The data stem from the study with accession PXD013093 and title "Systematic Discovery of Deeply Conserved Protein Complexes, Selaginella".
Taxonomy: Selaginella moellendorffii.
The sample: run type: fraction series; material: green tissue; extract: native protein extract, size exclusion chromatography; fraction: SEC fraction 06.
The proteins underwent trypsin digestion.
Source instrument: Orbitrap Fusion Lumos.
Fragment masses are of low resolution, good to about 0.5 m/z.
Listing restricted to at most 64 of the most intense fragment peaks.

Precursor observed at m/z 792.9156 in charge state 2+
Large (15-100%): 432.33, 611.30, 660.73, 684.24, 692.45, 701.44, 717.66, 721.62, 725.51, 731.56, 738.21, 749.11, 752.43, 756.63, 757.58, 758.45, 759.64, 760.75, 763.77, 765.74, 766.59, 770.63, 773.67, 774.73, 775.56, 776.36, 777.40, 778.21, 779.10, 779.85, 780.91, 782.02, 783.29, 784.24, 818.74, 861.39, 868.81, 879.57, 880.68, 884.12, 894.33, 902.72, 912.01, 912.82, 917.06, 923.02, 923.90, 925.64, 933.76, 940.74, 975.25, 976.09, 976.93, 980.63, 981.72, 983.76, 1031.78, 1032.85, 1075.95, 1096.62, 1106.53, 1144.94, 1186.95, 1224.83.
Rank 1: ALQGALEELEVAEGR
Chance of being right: 0.99
PTMs: none
Chemical formula: C67H113N19O25
Explained intensity: 16%
Backbone bonds with an ion: 8 of 14
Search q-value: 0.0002
Precursor neutral mass: 1583.817 Da
Order not fixed by the main ion series: L2-A5, E10-V11, E13-R15
Explained peaks:
y4 432.33
y6 660.73
y14^2 757.58
y7 773.67
y8 902.72
b9 925.64
y9 1031.78
y9 M+1 1032.85
y10 1144.94
b12 1224.83